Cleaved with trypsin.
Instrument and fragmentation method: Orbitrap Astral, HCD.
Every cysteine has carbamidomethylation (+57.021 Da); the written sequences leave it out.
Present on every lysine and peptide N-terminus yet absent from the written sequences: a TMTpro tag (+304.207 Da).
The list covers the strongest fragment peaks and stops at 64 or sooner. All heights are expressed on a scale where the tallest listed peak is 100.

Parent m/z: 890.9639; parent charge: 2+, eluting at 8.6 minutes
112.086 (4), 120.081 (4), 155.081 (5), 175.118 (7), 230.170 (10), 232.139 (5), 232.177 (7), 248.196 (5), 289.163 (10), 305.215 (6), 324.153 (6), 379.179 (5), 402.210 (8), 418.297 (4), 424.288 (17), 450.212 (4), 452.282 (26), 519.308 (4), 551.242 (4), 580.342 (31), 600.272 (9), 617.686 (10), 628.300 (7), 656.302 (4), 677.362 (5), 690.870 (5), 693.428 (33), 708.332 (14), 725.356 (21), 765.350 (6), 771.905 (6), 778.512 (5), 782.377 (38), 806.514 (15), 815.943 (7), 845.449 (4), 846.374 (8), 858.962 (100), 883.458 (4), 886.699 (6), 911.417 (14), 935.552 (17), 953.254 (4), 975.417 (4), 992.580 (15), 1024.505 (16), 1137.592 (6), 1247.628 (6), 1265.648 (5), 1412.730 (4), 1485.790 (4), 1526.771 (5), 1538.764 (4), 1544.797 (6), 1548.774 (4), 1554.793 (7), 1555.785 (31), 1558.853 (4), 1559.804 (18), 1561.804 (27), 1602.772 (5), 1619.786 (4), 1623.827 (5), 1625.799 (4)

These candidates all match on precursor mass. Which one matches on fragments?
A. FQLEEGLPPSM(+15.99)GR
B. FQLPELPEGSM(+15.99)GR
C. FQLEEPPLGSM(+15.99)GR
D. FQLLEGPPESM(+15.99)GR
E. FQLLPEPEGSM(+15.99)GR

D, peptide FQLLEGPPESM(+15.99)GR. In terms of matched b and y ions, the counts are 6 for A, 6 for B, 6 for C, 11 for D and 8 for E.

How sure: 0.99
Fragment ions:
ion	m/z
imm. R-NH3	112.086
imm. F	120.081
y1	175.118
y2	232.139
whole tag	305.215
int. PPE	324.153
y3	379.179
y4-CH4SO	402.210
a1	424.288
b1	452.282
b2	580.342
y6-CH4SO	628.300
b3	693.428
y7-CH4SO	725.356
a4	778.512
y8-CH4SO	782.377
b4	806.514
y8	846.374
precursor-CH4SO++	858.962
y9-CH4SO	911.417
b5	935.552
y9	975.417
b6	992.580
y10-CH4SO	1024.505
y11-CH4SO	1137.592
y12-CH4SO	1265.648
b11-CH4SO	1485.790